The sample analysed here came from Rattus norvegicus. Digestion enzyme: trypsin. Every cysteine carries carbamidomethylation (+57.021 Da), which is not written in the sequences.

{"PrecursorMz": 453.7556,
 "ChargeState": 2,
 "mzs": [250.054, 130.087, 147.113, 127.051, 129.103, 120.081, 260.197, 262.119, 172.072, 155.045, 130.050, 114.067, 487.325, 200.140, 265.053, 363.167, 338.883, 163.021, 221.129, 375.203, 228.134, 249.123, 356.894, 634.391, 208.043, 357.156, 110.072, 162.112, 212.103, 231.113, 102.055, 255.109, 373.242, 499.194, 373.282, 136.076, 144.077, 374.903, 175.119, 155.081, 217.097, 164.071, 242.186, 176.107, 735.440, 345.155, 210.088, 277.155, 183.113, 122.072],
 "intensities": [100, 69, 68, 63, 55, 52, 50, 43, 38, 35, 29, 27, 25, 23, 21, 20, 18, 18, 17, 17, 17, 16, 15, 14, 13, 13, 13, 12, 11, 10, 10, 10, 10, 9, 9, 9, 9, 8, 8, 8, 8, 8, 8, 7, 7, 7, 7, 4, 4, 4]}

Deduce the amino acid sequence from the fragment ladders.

Precursor m/z 453.7556 at 2+ works out to 905.497 Da neutral mass.

The y series is read from the C-terminus and starts from water plus a proton (19.018):
y1 147.113: +128.095 = K
y2 260.197: +113.084 = L/I
y3 373.282: +113.085 = L/I
y4 487.325: +114.043 = N
y5 634.391: +147.066 = F
y6 735.440: +101.049 = T
Step from the final y ion to the whole peptide (MH+): 171.06 = possibly G + N

These steps get as far as <171.06>TFNLLK, leaving the gaps open. Each L may be isoleucine.

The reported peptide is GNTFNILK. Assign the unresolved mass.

171.06 Da is GN, whose residues add up to 171.064.
The peptide's calculated mass is 905.497 Da.

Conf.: 99%
Peak annotations: 147.113 -> y1 | 260.197 -> y2 | 373.282 -> y3 | 487.325 -> y4 | 634.391 -> y5 | 735.440 -> y6 | 172.072 -> b2 | 129.103 -> y1-18 | 130.087 -> y1-17 | 242.186 -> y2-18 | 155.045 -> b2-17 | 255.109 -> b3-18 | 144.077 -> a2 | 345.155 -> internal-NTF-18 | 363.167 -> internal-NTF | 375.203 -> internal-FNI | 120.081 -> Imm-F